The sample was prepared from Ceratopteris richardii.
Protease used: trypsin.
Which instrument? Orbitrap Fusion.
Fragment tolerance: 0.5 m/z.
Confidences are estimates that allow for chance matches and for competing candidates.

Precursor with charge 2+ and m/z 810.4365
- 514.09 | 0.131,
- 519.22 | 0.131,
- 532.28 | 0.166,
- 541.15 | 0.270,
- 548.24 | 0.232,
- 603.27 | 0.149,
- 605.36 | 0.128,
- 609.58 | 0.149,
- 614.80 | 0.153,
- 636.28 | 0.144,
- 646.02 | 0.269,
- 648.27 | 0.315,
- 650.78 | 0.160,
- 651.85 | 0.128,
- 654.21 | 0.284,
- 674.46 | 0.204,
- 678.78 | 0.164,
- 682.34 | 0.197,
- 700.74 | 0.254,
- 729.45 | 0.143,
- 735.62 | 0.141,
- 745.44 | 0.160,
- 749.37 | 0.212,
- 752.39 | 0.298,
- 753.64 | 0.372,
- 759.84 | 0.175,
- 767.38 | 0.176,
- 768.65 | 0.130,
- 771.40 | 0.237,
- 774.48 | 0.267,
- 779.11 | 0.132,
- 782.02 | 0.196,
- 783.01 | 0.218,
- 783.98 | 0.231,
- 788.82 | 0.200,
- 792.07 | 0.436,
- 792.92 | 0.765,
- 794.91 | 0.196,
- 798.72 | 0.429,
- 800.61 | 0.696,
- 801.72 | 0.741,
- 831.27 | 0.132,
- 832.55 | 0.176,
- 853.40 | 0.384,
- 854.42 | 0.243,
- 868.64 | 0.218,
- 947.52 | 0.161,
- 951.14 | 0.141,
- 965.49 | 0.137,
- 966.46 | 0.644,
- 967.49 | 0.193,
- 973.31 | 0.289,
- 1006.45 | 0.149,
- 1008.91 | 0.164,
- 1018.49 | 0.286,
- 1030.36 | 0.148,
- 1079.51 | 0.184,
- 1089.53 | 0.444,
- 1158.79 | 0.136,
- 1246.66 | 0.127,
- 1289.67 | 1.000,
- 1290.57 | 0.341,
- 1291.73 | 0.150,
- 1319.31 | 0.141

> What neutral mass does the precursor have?
Evaluating 2 × (m/z − 1.00728) gives 1618.858 Da.

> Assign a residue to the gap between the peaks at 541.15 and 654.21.
The residue matching the gap of 113.06 is leucine or isoleucine (L/I), residue mass 113.08.

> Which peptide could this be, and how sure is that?
SDQPIILTGYSALNK - confident, 99%

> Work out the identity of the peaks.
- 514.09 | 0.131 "n/a",
- 519.22 | 0.131 "n/a",
- 532.28 | 0.166 "y5",
- 541.15 | 0.270 "b5",
- 548.24 | 0.232 "n/a",
- 603.27 | 0.149 "n/a",
- 605.36 | 0.128 "n/a",
- 609.58 | 0.149 "n/a",
- 614.80 | 0.153 "n/a",
- 636.28 | 0.144 "b6-H2O",
- 646.02 | 0.269 "n/a",
- 648.27 | 0.315 "n/a",
- 650.78 | 0.160 "n/a",
- 651.85 | 0.128 "n/a",
- 654.21 | 0.284 "b6",
- 674.46 | 0.204 "n/a",
- 678.78 | 0.164 "n/a",
- 682.34 | 0.197 "n/a",
- 700.74 | 0.254 "n/a",
- 729.45 | 0.143 "n/a",
- 735.62 | 0.141 "n/a",
- 745.44 | 0.160 "n/a",
- 749.37 | 0.212 "b7-H2O",
- 752.39 | 0.298 "y7",
- 753.64 | 0.372 "n/a",
- 759.84 | 0.175 "n/a",
- 767.38 | 0.176 "b7",
- 768.65 | 0.130 "n/a",
- 771.40 | 0.237 "n/a",
- 774.48 | 0.267 "n/a",
- 779.11 | 0.132 "n/a",
- 782.02 | 0.196 "n/a",
- 783.01 | 0.218 "n/a",
- 783.98 | 0.231 "n/a",
- 788.82 | 0.200 "n/a",
- 792.07 | 0.436 "n/a",
- 792.92 | 0.765 "n/a",
- 794.91 | 0.196 "n/a",
- 798.72 | 0.429 "n/a",
- 800.61 | 0.696 "n/a",
- 801.72 | 0.741 "prec-H2O^2",
- 831.27 | 0.132 "n/a",
- 832.55 | 0.176 "n/a",
- 853.40 | 0.384 "y8",
- 854.42 | 0.243 "y8 isotope",
- 868.64 | 0.218 "n/a",
- 947.52 | 0.161 "n/a",
- 951.14 | 0.141 "n/a",
- 965.49 | 0.137 "n/a",
- 966.46 | 0.644 "y9",
- 967.49 | 0.193 "y9 isotope",
- 973.31 | 0.289 "n/a",
- 1006.45 | 0.149 "n/a",
- 1008.91 | 0.164 "n/a",
- 1018.49 | 0.286 "n/a",
- 1030.36 | 0.148 "n/a",
- 1079.51 | 0.184 "y10",
- 1089.53 | 0.444 "n/a",
- 1158.79 | 0.136 "n/a",
- 1246.66 | 0.127 "b12",
- 1289.67 | 1.000 "y12",
- 1290.57 | 0.341 "y12 isotope",
- 1291.73 | 0.150 "n/a",
- 1319.31 | 0.141 "n/a"

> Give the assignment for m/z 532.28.
m/z 532.28 is labelled y5, which refers to the last 5 residues (SALNK), charge 1+.

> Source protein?
Acetyl-CoA carboxylase (KP509_39G027900, A0A8T2Q013), residues 1734 to 1748.

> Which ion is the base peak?
The ion y12 gives the peak at m/z 1289.67; it corresponds to the last 12 residues (PIILTGYSALNK), charge 1+.

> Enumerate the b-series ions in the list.
b5, b6, b7 and b12.